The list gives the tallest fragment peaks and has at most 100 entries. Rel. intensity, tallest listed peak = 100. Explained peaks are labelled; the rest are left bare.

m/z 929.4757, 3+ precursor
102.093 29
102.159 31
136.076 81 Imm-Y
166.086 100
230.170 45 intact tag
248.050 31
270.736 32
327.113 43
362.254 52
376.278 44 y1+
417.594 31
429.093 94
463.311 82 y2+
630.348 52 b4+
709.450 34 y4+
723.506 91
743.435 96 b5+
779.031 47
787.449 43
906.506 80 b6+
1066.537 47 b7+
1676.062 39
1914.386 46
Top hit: [+229.1629]-QSANLYC[+57.0215]TLEVDSFGYFVSK[+229.1629] (good)
Modified residues: a TMT 6/10/11-plex tag on the N-terminus, carbamidomethylation on C7 and a TMT 6/10/11-plex tag on K20 | Theoretical neutral mass: 2785.4039 Da | Mass error: +0.5 ppm | Intensity explained: 44% | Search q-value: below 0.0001 | From protein: Active breakpoint cluster region-related protein (Abr, A0A0G2JTR4) | Observed mass: 2785.405 Da | Residues whose order the peaks leave open: Q1-N4, T8-Y16, F17-V18

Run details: Species of origin: Rattus norvegicus. Conditions of this sample: strain: INS-1E; material: cell lysate; medium: Krebs-Ringer bicarbonate HEPES buffer; multiplexed conditions: high glucose 16.7 mM and low glucose 2.5 mM at 5, 30 and 60 min. Digestion: trypsin. Acquisition was done on LTQ Orbitrap Elite.